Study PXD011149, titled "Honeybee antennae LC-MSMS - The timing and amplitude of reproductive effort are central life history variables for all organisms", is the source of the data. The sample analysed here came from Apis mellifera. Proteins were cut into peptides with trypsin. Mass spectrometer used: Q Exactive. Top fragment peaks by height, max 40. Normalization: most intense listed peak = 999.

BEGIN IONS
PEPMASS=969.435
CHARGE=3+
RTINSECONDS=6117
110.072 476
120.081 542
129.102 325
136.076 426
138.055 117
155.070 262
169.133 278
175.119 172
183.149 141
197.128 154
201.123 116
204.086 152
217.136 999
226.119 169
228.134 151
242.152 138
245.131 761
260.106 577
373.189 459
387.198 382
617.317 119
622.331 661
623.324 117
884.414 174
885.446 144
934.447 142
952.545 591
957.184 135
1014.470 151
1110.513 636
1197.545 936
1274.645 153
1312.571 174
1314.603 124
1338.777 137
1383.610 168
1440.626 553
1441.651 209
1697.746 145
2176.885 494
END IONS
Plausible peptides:
#1 MLMQLLTSC[Carbamidomethyl]MEQGADSPEFDGFRDK (90%)
Molecular formula: C122H192N32O42S4
Intensity explained: 61%
Bond coverage: 11 of 24
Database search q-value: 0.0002
Organism: Apis mellifera
Matched peaks:
- 217.136: a2
- 1197.545: y10
- 245.131: b2
- 622.331: y5
- 1110.513: y9
- 260.106: int MQ
- 1440.626: y13
- 120.081: Imm-F
- 2176.885: y19
- 373.189: int LMQ
- 129.102: y1-H2O
- 1312.571: y11
- 884.414: y7
- 1383.610: y12
- 1697.746: y15
- 617.317: b5